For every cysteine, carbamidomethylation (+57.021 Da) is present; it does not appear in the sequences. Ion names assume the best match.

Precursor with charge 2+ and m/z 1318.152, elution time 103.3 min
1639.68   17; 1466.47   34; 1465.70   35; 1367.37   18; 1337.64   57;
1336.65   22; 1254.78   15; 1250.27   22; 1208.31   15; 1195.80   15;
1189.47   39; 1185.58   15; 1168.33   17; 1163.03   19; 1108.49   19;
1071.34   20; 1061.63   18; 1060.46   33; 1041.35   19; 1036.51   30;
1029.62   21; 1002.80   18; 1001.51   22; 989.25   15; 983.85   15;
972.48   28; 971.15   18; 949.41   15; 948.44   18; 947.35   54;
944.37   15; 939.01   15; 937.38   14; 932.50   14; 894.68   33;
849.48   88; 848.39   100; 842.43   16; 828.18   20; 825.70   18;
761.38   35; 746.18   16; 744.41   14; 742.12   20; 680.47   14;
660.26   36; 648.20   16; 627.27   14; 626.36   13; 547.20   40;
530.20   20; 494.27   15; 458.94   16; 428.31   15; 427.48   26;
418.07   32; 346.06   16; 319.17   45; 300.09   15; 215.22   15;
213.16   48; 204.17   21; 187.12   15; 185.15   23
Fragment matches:
- y2 +GK, 204.17
- y3 +D, 319.17
- y4 +V, 418.07
- y5 +E, 547.20
- y6 +L, 660.26
- y7 +T, 761.38
- y8 +S, 848.39
- y9 +V, 947.35
- y10 +L, 1060.46
- y11 +E, 1189.47
- y12 +F, 1336.65
- y13 +E, 1465.70
- b2 +IV, 213.16
- b4 +LT, 427.48
- b8, 842.43
- b10 +ND, 1071.34
- y2-NH3, 187.12
- y5-NH3, 530.20
- y7-NH3, 744.41
- a2, 185.15
- y9 M+1, 948.44
- y10 M+1, 1061.63
Leading candidate: IVLTDENGNDVEFELVSTLEVDGK (0.99)
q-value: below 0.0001
Protein match: UPF0473 protein HMPREF0389_00965 (HMPREF0389_00965, D6GQJ0)
Protein positions: 7-30
Precursor neutral mass: 2634.289 Da
Order taken from the database: I1-V2, L3-T4, D5-G8, N9-D10, G23-K24

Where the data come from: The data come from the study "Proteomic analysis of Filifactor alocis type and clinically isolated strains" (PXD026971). This one is from Filifactor alocis. Recorded for this sample: material: cells; medium: fastidious anaerobe agar; time: 3 days; extract: tryptic digest (PreOmics iST). Protease used: trypsin. The measurements used Orbitrap Fusion as the mass spectrometer and HCD for fragmentation. Fragment masses are of low resolution, good to about 0.5 m/z.